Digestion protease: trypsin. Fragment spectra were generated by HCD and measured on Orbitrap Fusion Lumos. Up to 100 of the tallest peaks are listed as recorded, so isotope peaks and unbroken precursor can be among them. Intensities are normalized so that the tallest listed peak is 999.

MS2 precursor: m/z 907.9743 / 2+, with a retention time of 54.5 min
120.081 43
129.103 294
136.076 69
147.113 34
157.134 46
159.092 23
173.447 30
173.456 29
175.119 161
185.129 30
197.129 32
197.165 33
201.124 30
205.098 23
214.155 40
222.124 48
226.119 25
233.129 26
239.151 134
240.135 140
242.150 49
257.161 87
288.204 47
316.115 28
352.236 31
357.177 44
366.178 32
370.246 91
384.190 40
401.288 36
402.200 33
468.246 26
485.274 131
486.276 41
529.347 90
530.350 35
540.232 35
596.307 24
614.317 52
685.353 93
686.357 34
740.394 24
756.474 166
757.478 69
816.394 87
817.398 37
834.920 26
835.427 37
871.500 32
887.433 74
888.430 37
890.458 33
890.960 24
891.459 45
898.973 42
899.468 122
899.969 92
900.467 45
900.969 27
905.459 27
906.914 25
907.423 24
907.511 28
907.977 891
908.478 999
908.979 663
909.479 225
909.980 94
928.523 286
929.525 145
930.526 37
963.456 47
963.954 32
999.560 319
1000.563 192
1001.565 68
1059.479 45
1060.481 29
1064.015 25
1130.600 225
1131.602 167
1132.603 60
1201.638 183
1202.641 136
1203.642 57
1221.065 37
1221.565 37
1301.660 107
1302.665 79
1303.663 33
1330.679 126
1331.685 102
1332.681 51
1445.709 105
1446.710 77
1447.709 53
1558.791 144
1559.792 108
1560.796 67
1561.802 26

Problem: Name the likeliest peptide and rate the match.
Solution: KQLDEAMAGDNIGALLR (confidence 99%)

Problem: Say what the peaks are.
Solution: 908.478 prec²⁺ 13C; 907.977 prec²⁺; 908.979 prec²⁺ 13C2; 999.560 y10; 928.523 y9; 1130.600 y11; 909.479 prec²⁺ 13C3; 1000.563 y10 13C; 1201.638 y12; 1131.602 y11 13C; 756.474 y7; 175.119 y1; 929.525 y9 13C; 1558.791 y15; 240.135 b2-NH3; 1202.641 y12 13C; 239.151 b2-H2O; 485.274 b4; 1330.679 y13; 899.468 prec-NH3²⁺; 1559.792 y15 13C; 1445.709 y14; 1331.685 y13 13C; 685.353 b6; 899.969 prec-NH3²⁺ 13C; 370.246 b3; 529.347 y5; 257.161 b2; 816.394 b7; 1446.710 y14 13C; 887.433 b8; 757.478 y7 13C; 1001.565 y10 13C2; 1560.796 y15 13C2; 1132.603 y11 13C2; 1203.642 y12 13C2; 1447.709 y14 13C2; 614.317 b5; 1332.681 y13 13C2; 242.150 QL internal; 288.204 y2; 157.134 AL-CO internal; 1059.479 b10; 900.467 prec-NH3²⁺ 13C2; 357.177 QLD internal; 898.973 prec-H2O²⁺; 486.276 b4 13C; 214.155 QL-CO internal; 835.427 y16-H2O²⁺ 13C; 930.526 y9 13C2; 817.398 b7 13C; 888.430 b8 13C; 401.288 y3; 530.350 y5 13C; 686.357 b6 13C; 871.500 y8; 352.236 b3-H2O; 185.129 AL internal; 1060.481 b10 13C; 316.115 DEA internal; 900.969 prec-NH3²⁺ 13C3; 834.920 y16-H2O²⁺; 1561.802 y15 13C3; 468.246 b4-NH3; 596.307 b5-H2O

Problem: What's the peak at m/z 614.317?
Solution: The peak at m/z 614.317 is b5: the first 5 residues (KQLDE), charge 1+.

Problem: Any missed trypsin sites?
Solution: After K1; 1 in total.

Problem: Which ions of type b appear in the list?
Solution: b2, b3, b4, b5, b6, b7, b8 and b10.

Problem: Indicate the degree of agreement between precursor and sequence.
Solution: Calculated m/z: 907.9751; error: -0.9 ppm.